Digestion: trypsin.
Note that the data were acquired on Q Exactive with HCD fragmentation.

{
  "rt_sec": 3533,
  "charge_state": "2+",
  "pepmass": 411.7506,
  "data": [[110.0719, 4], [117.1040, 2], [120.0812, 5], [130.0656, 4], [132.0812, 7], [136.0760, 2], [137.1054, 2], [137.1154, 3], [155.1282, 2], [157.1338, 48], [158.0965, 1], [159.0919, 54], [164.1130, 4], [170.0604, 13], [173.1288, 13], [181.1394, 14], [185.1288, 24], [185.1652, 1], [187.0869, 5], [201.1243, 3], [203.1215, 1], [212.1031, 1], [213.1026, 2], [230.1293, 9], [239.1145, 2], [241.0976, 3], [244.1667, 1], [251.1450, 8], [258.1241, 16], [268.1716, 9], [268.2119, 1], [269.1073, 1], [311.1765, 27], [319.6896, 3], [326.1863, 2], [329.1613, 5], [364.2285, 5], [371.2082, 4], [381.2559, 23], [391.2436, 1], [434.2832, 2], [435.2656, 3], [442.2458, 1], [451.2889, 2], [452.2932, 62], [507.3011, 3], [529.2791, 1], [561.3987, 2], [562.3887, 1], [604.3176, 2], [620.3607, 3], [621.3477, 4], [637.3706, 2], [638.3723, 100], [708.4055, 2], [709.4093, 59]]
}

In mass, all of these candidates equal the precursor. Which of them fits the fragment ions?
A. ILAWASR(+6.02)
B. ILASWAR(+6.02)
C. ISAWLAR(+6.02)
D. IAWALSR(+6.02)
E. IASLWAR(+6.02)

The answer is D.

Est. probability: 0.99
Matched peaks: 181.1394 = y1 +R(+6.02); 268.1716 = y2 +S; 381.2559 = y3 +L; 452.2932 = y4 +A; 638.3723 = y5 +W; 319.6896 = y5(2+); 709.4093 = y6 +A; 185.1288 = b2 +IA; 371.2082 = b3 +W; 442.2458 = b4 +A; 164.1130 = y1-17; 251.1450 = y2-17; 364.2285 = y3-17; 434.2832 = y4-18; 435.2656 = y4-17; 620.3607 = y5-18; 621.3477 = y5-17; 311.1765 = y5-17(2+); 157.1338 = a2; 173.1288 = int. LS-28; 201.1243 = int. LS; 230.1293 = int. AW-28; 258.1241 = int. AW; 329.1613 = int. AWA; 159.0919 = imm(W)